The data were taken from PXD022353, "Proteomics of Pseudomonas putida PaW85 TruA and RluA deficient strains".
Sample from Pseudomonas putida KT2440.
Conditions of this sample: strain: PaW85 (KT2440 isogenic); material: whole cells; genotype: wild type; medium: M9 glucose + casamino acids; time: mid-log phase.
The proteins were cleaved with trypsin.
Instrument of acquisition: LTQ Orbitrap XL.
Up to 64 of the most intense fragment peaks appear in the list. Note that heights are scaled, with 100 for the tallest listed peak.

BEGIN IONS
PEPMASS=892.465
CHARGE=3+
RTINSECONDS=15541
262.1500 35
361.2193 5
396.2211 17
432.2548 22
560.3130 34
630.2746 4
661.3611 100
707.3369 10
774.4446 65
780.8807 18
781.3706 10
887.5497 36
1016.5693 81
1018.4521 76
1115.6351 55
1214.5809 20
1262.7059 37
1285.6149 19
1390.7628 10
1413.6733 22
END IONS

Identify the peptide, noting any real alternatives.
- TREGADLGSMPVAQFVELLTQAVSR (almost certain)

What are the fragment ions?
661.3611 y6; 1016.5693 y9; 1018.4521 b10; 774.4446 y7; 1115.6351 y10; 1262.7059 y11; 262.1500 y2; 560.3130 y5; 1413.6733 b14; 432.2548 y4; 1214.5809 b12; 1285.6149 b13; 780.8807 b15 2+; 396.2211 internal PVAQ; 707.3369 b14 2+; 1390.7628 y12; 361.2193 y3

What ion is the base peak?
The annotation at m/z 661.3611 is y6, which stands for the last 6 residues (TQAVSR), charge 1+.